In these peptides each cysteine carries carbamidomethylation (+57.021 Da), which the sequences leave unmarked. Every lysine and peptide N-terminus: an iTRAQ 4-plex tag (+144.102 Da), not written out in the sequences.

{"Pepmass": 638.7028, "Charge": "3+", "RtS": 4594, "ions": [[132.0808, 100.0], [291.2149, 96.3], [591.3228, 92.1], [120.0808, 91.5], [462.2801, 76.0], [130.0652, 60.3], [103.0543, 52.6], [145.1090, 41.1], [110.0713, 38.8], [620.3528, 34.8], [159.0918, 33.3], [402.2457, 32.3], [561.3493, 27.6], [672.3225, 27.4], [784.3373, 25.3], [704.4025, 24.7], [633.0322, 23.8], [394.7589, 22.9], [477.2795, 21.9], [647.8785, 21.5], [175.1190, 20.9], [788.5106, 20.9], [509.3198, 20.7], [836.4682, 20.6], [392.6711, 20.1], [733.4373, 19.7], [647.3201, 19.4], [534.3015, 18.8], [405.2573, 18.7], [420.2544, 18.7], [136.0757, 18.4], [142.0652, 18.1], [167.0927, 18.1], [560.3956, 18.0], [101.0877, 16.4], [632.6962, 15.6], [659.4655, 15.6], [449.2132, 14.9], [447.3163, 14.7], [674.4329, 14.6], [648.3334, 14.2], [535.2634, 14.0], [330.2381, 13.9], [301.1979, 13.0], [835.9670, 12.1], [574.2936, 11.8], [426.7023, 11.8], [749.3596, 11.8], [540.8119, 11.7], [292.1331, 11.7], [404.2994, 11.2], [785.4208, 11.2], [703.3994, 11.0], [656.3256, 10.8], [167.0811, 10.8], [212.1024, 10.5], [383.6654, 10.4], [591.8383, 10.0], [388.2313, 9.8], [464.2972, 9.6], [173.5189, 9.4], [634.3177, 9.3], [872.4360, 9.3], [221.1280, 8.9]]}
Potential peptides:
1. VTFQLTYEEVLKR [confident]
Elemental formula: C83[13C]6H144N20[15N]2O24
Explained intensity: 29%
Protein: Inter-alpha-trypsin inhibitor heavy chain H1 (ITIH1, P19827)
Protein positions: 158-170
Measured neutral mass: 1913.087 Da
Explained peaks: 120.0808: imm. F, 145.1090: whole tag, 620.3528: b(4)+, 633.0322: precursor-NH3+++, 394.7589: y(5)++, 647.8785: y(9)++, 175.1190: y(1)+, 788.5106: y(5)+, 836.4682: y(12)++ M+1, 733.4373: b(5)+, 136.0757: imm. Y, 560.3956: y(3)+, 632.6962: precursor-H2O+++, 659.4655: y(4)+, 447.3163: y(2)+, 330.2381: y(4)++, 835.9670: y(12)++, 540.8119: y(7)++, 703.3994: y(10)-NH3++, 464.2972: a(3)+

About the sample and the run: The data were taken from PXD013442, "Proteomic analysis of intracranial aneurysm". The sample was sourced from Homo sapiens. Proteins were proteolysed with trypsin. How were the spectra acquired? On LTQ Orbitrap, using HCD.